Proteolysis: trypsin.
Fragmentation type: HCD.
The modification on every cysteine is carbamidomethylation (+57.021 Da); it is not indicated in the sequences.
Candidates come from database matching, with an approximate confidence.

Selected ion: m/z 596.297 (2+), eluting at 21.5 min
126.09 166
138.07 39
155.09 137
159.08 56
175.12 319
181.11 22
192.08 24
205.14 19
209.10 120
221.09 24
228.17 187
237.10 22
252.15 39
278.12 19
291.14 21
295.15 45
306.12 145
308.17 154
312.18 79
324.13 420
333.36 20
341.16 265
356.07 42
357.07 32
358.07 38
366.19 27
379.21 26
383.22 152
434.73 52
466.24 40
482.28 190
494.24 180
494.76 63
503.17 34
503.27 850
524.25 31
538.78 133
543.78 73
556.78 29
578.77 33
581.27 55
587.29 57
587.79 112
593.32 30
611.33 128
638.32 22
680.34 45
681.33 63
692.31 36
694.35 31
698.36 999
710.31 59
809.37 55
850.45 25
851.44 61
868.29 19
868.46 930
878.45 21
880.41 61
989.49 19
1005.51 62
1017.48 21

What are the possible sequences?
DAHK(ac)SEVAHR
Confidence in the match: 90%

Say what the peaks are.
698.36 [y6], 868.46 [y7], 503.27 [y8^2], 324.13 [b3], 175.12 [y1], 482.28 [y4], 494.24 [b4], 126.09 [immonium K(ac)-17], 308.17 [internal HK(ac)], 383.22 [y3], 306.12 [b3-18], 538.78 [y9^2], 611.33 [y5], 209.10 [internal AH], 587.79 [parent-17^2], 312.18 [y2], 494.76 [y8-17^2], 681.33 [y6-17], 1005.51 [y8], 880.41 [b8], 851.44 [y7-17], 710.31 [b6], 587.29 [parent-18^2], 159.08 [a2], 809.37 [b7], 581.27 [b5], 434.73 [y7^2], 295.15 [y2-17], 680.34 [y6-18], 466.24 [a4], 692.31 [b6-18], 524.25 [internal HK(ac)SE], 593.32 [y5-18], 366.19 [y3-17], 379.21 [internal AHK(ac)], 850.45 [y7-18], 181.11 [internal AH-28], 1017.48 [b9]